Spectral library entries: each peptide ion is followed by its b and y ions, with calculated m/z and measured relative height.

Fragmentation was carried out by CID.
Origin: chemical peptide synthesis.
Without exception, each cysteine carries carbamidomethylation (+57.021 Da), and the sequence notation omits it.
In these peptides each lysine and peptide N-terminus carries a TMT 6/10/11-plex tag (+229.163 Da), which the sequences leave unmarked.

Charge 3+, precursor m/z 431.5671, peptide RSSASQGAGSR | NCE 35
131.579 [0.048] (y2^2); 175.119 [0.143] (y1); 193.639 [0.063] (b1^2); 195.608 [0.016] (y4^2); 224.119 [0.079] (y5^2); 262.151 [0.095] (y2);
280.671 [0.095] (b3^2); 288.148 [0.048] (y6^2); 316.190 [0.063] (b4^2); 319.172 [0.190] (y3); 331.664 [0.063] (y7^2); 359.706 [0.175] (b5^2);
367.183 [0.048] (y8^2); 386.271 [0.111] (b1); 390.210 [0.365] (y4); 410.699 [0.508] (y9^2); 423.735 [0.397] (b6^2); 447.231 [0.905] (y5);
452.246 [0.381] (b7^2); 487.764 [0.317] (b8^2); 516.275 [0.698] (b9^2); 559.791 [1.000] (b10^2); 575.290 [0.159] (y6); 631.372 [0.032] (b4);
662.322 [0.159] (y7); 820.391 [0.063] (y9); 907.423 [0.016] (y10)

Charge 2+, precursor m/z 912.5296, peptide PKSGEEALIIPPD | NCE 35
328.150 [0.160] (y3); 441.234 [0.020] (y4); 579.332 [0.020] (b7^2); 635.874 [0.180] (b8^2); 667.403 [0.020] (y6); 692.416 [0.380] (b9^2);
738.440 [0.010] (y7); 749.422 [1.000] (y12^2); 771.513 [0.010] (b3); 797.484 [0.110] (b11^2); 846.011 [0.130] (b12^2); 867.482 [0.100] (y8);
1053.546 [0.020] (y10); 1157.657 [0.010] (b7); 1270.741 [0.010] (b8); 1383.825 [0.050] (b9); 1496.909 [0.350] (b10); 1497.836 [0.190] (y12)

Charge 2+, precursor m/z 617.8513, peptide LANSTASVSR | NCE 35
175.119 [0.090] (y1); 260.148 [0.020] (y5^2); 262.151 [0.040] (y2); 343.254 [0.420] (b1); 354.188 [0.020] (y7^2); 361.219 [0.040] (y3);
411.209 [0.040] (y8^2); 414.291 [0.250] (b2); 448.251 [0.090] (y4); 519.289 [0.170] (y5); 528.334 [0.280] (b3); 707.368 [0.240] (y7);
716.414 [0.230] (b5); 787.451 [0.290] (b6); 821.411 [0.400] (y8); 874.483 [0.400] (b7); 892.448 [1.000] (y9); 973.552 [0.290] (b8);
1060.584 [0.410] (b9)

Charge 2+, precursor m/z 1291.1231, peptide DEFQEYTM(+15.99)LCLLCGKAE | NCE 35
474.240 [0.193] (b2); 576.355 [0.133] (y3); 621.308 [0.265] (b3); 633.377 [0.398] (y4); 749.367 [0.626] (b4); 793.408 [0.723] (y5);
852.422 [0.036] (y12^2); 878.409 [1.000] (b5); 906.492 [0.554] (y6); 980.973 [0.024] (y14^2); 1019.576 [0.410] (y7); 1041.473 [0.699] (b6);
1119.028 [0.024] (y16^2); 1142.520 [0.494] (b7); 1179.606 [0.783] (y8); 1182.078 [0.578] (b15^2); 1217.596 [0.892] (b16^2); 1292.690 [0.072] (y9);
1402.640 [0.253] (b9); 1439.726 [0.181] (y10); 1540.773 [0.313] (y11); 1562.670 [0.133] (b10); 1675.755 [0.133] (b11); 1703.837 [0.241] (y12);
1788.839 [0.241] (b12); 1832.879 [0.120] (y13); 1948.869 [0.060] (b13); 1960.938 [0.084] (y14)

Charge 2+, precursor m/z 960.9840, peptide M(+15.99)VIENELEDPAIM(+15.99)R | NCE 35
377.206 [0.030] (b1); 476.274 [0.020] (b2); 589.358 [0.030] (b3); 603.328 [0.910] (y5); 718.401 [0.100] (b4); 772.885 [0.010] (y13^2);
832.444 [0.020] (b5); 847.398 [0.020] (y7); 1074.570 [0.030] (b7); 1089.525 [0.010] (y9); 1203.613 [0.120] (b8); 1318.640 [1.000] (b9);
1332.610 [0.040] (y11); 1445.694 [0.040] (y12); 1544.762 [0.030] (y13); 1599.814 [0.020] (b12); 1746.849 [0.010] (b13)

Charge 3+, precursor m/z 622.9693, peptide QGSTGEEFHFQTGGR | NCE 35
232.140 [0.010] (y2); 259.638 [0.020] (y5^2); 289.162 [0.050] (y3); 358.229 [0.040] (b1); 390.210 [0.160] (y4); 401.701 [0.320] (y7^2);
415.250 [0.030] (b2); 475.236 [0.440] (y8^2); 502.282 [0.070] (b3); 518.268 [0.400] (y5); 539.757 [0.130] (y9^2); 601.786 [0.520] (b9^2);
603.330 [0.160] (b4); 604.278 [0.100] (y10^2); 632.789 [0.020] (y11^2); 660.351 [0.090] (b5); 665.337 [1.000] (y6); 675.320 [0.280] (b10^2);
683.313 [0.080] (y12^2); 726.829 [0.030] (y13^2); 739.349 [0.220] (b11^2); 755.339 [0.070] (y14^2); 789.394 [0.270] (b6); 802.395 [0.390] (y7);
818.384 [0.050] (b13^2); 846.894 [0.070] (b14^2); 918.437 [0.520] (b7); 949.464 [0.070] (y8); 1065.505 [0.400] (b8); 1078.506 [0.020] (y9);
1202.564 [0.010] (b9)

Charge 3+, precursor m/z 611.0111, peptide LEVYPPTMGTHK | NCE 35
257.171 [0.160] (y2^2); 307.695 [0.060] (y3^2); 336.206 [0.080] (y4^2); 343.254 [0.040] (b1); 376.276 [0.360] (y1); 401.726 [0.120] (y5^2);
452.250 [0.020] (y6^2); 472.297 [0.100] (b2); 500.776 [0.030] (y7^2); 513.335 [0.320] (y2); 549.302 [0.460] (y8^2); 571.365 [0.290] (b3);
630.834 [0.030] (y9^2); 671.404 [0.290] (y4); 680.368 [0.030] (y10^2); 728.379 [0.080] (b11^2); 734.429 [1.000] (b4); 744.890 [0.170] (y11^2);
802.444 [0.100] (y5); 831.481 [0.030] (b5); 903.492 [0.050] (y6); 1000.545 [0.090] (y7); 1029.582 [0.100] (b7); 1097.598 [0.030] (y8);
1160.622 [0.030] (b8); 1217.644 [0.030] (b9); 1318.691 [0.050] (b10)

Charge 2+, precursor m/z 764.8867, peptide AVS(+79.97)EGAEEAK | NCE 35
301.207 [0.230] (b1); 376.276 [1.000] (y1); 388.721 [0.030] (y5^2); 400.276 [0.280] (b2); 417.232 [0.100] (y6^2); 447.313 [0.550] (y2);
565.252 [0.110] (y8^2); 567.274 [0.100] (b3); 576.355 [0.570] (y3); 614.787 [0.170] (y9^2); 696.317 [0.350] (b4); 705.398 [0.590] (y4);
753.338 [0.170] (b5); 776.435 [0.140] (y5); 824.375 [0.260] (b6); 833.457 [0.770] (y6); 953.418 [0.230] (b7); 962.499 [0.650] (y7);
1082.460 [0.300] (b8); 1129.498 [0.190] (y8); 1153.498 [0.470] (b9); 1228.566 [0.070] (y9)

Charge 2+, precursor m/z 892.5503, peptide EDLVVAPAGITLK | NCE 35
359.213 [0.120] (b1); 376.276 [0.506] (y1); 416.279 [0.036] (y6^2); 474.240 [0.410] (b2); 489.360 [0.108] (y2); 500.324 [0.048] (y8^2);
587.324 [0.349] (b3); 590.407 [0.133] (y3); 599.392 [0.036] (y10^2); 655.934 [0.084] (y11^2); 686.392 [0.434] (b4); 703.492 [0.024] (y4);
713.448 [0.036] (y12^2); 760.513 [0.169] (y5); 785.461 [0.639] (b5); 831.550 [0.133] (y6); 856.498 [0.952] (b6); 928.603 [1.000] (y7);
999.640 [0.530] (y8); 1024.588 [0.120] (b8); 1081.609 [0.060] (b9); 1098.708 [0.410] (y9); 1194.693 [0.084] (b10); 1197.777 [0.193] (y10);
1295.741 [0.084] (b11); 1310.861 [0.301] (y11); 1408.825 [0.096] (b12); 1425.888 [0.060] (y12)

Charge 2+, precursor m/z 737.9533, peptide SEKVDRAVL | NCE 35
317.202 [0.030] (b1); 446.245 [0.080] (b2); 458.309 [0.750] (y4); 509.303 [0.260] (b5^2); 515.335 [0.170] (y7^2); 573.336 [0.090] (y5);
579.856 [0.060] (y8^2); 587.353 [0.360] (b6^2); 622.872 [0.180] (b7^2); 672.404 [1.000] (y6); 803.503 [0.050] (b3); 902.571 [0.060] (b4);
1017.598 [0.900] (b5); 1029.662 [0.100] (y7); 1158.704 [0.030] (y8); 1244.736 [0.020] (b7)

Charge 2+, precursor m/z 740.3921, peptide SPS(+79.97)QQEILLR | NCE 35
288.203 [0.100] (y2); 317.202 [0.950] (b1); 401.287 [0.350] (y3); 414.255 [0.250] (b2); 514.371 [0.720] (y4); 533.768 [0.060] (y8^2);
581.253 [0.040] (b3); 582.295 [0.090] (y9^2); 643.414 [0.260] (y5); 709.312 [0.100] (b4); 771.472 [0.200] (y6); 837.371 [0.110] (b5);
899.531 [1.000] (y7); 966.413 [0.380] (b6); 1066.529 [0.760] (y8); 1079.497 [0.340] (b7); 1163.582 [0.700] (y9); 1192.581 [0.140] (b8);
1305.665 [0.210] (b9)

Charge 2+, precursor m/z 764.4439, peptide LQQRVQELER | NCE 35
304.162 [0.016] (y2); 343.254 [0.113] (b1); 417.246 [0.371] (y3); 427.774 [0.016] (b5^2); 471.313 [0.129] (b2); 491.803 [0.081] (b6^2);
529.291 [0.032] (y8^2); 546.288 [0.065] (y4); 556.325 [0.339] (b7^2); 593.320 [0.048] (y9^2); 599.371 [0.129] (b3); 612.867 [0.210] (b8^2);
674.347 [0.097] (y5); 677.388 [1.000] (b9^2); 773.415 [0.161] (y6); 854.541 [0.048] (b5); 929.516 [0.032] (y7); 982.600 [0.097] (b6);
1057.575 [0.016] (y8); 1111.642 [0.548] (b7); 1185.633 [0.016] (y9); 1224.726 [0.081] (b8); 1353.769 [0.742] (b9)

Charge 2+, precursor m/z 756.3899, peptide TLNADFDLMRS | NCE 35
331.218 [0.090] (b1); 384.689 [0.020] (y6^2); 393.191 [0.030] (y3); 444.302 [0.070] (b2); 506.276 [0.890] (y4); 558.345 [0.130] (b3);
621.302 [0.050] (y5); 629.382 [0.100] (b4); 703.869 [0.560] (b10^2); 744.409 [0.640] (b5); 768.371 [0.680] (y6); 883.398 [0.060] (y7);
891.477 [0.060] (b6); 954.435 [0.070] (y8); 1006.504 [1.000] (b7); 1068.478 [0.130] (y9); 1119.588 [0.120] (b8); 1181.562 [0.110] (y10);
1250.629 [0.050] (b9)

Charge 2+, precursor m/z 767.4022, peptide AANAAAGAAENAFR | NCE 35
301.207 [0.430] (b1); 322.187 [0.040] (y2); 372.244 [0.380] (b2); 389.696 [0.040] (y7^2); 393.224 [0.090] (y3); 418.206 [0.010] (y8^2);
486.287 [0.940] (b3); 489.244 [0.020] (y10^2); 507.267 [0.880] (y4); 557.324 [0.820] (b4); 581.784 [0.010] (y12^2); 617.302 [0.010] (y13^2);
628.362 [0.970] (b5); 636.310 [0.150] (y5); 699.399 [0.740] (b6); 707.347 [0.180] (y6); 756.420 [0.180] (b7); 778.384 [0.110] (y7);
827.457 [0.570] (b8); 835.406 [0.740] (y8); 898.494 [0.420] (b9); 906.443 [1.000] (y9); 977.480 [0.940] (y10); 1027.537 [0.680] (b10);
1048.517 [0.630] (y11); 1141.580 [0.250] (b11); 1162.560 [0.600] (y12); 1212.617 [0.260] (b12); 1233.597 [0.760] (y13); 1359.685 [0.350] (b13)